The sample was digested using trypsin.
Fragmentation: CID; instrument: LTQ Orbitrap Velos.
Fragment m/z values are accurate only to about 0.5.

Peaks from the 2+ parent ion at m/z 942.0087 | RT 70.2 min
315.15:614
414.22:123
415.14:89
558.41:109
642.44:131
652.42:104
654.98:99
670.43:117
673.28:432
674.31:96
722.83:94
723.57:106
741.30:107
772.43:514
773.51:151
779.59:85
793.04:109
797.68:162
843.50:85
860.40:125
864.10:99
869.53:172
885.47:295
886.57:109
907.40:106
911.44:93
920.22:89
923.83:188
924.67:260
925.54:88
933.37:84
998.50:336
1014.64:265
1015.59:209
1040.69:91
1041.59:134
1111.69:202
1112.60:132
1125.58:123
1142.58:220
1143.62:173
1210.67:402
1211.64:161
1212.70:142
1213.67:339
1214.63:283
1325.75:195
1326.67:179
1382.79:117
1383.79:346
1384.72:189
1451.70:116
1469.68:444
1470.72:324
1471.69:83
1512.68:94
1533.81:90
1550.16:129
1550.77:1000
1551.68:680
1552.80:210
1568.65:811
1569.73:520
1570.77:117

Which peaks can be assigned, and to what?
315.15 y3 +PAK, 414.22 y4 +V, 558.41 y6 +GS, 673.28 y7 +D, 772.43 y8 +V, 885.47 y9 +I, 1014.64 y10 +E, 1142.58 y11 +Q, 1213.67 y12 +A, 1326.67 y13 +L, 1383.79 y14 +G, 1512.68 y15 +E, 670.43 b7, 741.30 b8 +A, 869.53 b9 +Q, 998.50 b10 +E, 1111.69 b11 +I, 1210.67 b12 +V, 1325.75 b13 +D, 1382.79 b14 +G, 1469.68 b15 +S, 1125.58 y11-NH3, 652.42 b7-H2O, 1451.70 b15-H2O, 1550.77 b16-H2O, 642.44 a7, 674.31 y7 isotope, 773.51 y8 isotope, 886.57 y9 isotope, 1015.59 y10 isotope, 1112.60 b11 isotope, 1143.62 y11 isotope, 1211.64 b12 isotope, 1214.63 y12 isotope, 1384.72 y14 isotope, 1470.72 b15 isotope, 1551.68 b16-H2O isotope

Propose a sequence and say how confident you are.
TAVVEGLAQEIVDGSVPAK
Reliability: firm

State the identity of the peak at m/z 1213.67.
The identity of the m/z 1213.67 peak is y12: the last 12 residues (AQEIVDGSVPAK), charge 1+.

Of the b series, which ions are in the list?
b7, b8, b9, b10, b11, b12, b13, b14 and b15.

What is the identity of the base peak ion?
Ion: b16-H2O. m/z: 1550.77. Corresponds to the first 16 residues (TAVVEGLAQEIVDGSV), charge 1+ after loss of water.

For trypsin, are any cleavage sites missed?
No missed sites.